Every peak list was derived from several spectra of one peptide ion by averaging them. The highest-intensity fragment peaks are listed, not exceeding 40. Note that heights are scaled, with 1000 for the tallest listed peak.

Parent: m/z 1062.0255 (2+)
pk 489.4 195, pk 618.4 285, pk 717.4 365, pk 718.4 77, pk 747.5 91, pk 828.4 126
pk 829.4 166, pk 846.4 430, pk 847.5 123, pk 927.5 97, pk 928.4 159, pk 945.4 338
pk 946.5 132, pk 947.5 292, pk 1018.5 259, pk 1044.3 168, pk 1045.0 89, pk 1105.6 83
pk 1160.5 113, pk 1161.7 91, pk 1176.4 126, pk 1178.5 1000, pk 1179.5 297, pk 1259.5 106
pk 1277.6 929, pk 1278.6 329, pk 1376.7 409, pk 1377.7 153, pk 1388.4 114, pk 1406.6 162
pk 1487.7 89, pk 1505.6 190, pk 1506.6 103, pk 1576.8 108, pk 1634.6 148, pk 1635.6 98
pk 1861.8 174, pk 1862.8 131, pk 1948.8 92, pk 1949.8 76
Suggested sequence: GFNIDSLVVC(+57.02)ATEVENLSR (99%)
Modifications: carbamidomethylation on C10
Chemical formula: C90H147N25O32S
Backbone bonds with an ion: 11 of 18
Source protein: Probable acetolactate synthase small subunit (SPBC14C8.04, O60086)
Taxon: Schizosaccharomyces pombe
Matched peaks: {"y4": 489.4, "y5": 618.4, "y6": 717.4, "y8": 947.5, "y9": 1018.5, "y10": 1178.5, "y11": 1277.6, "y12": 1376.7, "y14": 1576.8, "b7": 747.5, "b9": 945.4, "b10": 1105.6, "b11": 1176.4, "b13": 1406.6, "b14": 1505.6, "b15": 1634.6, "b17": 1861.8, "b18": 1948.8, "y10-H2O": 1160.5, "b9-H2O": 927.5, "b9-NH3": 928.4, "b14-H2O": 1487.7, "b8-H2O or y7-H2O": 828.4, "b8-NH3 or y7-NH3": 829.4, "y7 or b8": 846.4, "b12-H2O or y11-H2O": 1259.5, "y6 iso1": 718.4, "b9 iso1": 946.5, "y10-H2O iso1": 1161.7, "y10 iso1": 1179.5, "y11 iso1": 1278.6, "y12 iso1": 1377.7, "b14 iso1": 1506.6, "b15 iso1": 1635.6, "b17 iso1": 1862.8, "b18 iso1": 1949.8}

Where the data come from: Sample organism: Schizosaccharomyces pombe. The spectra were recorded with CID fragmentation. MS2 resolution: low (0.5 m/z tolerance).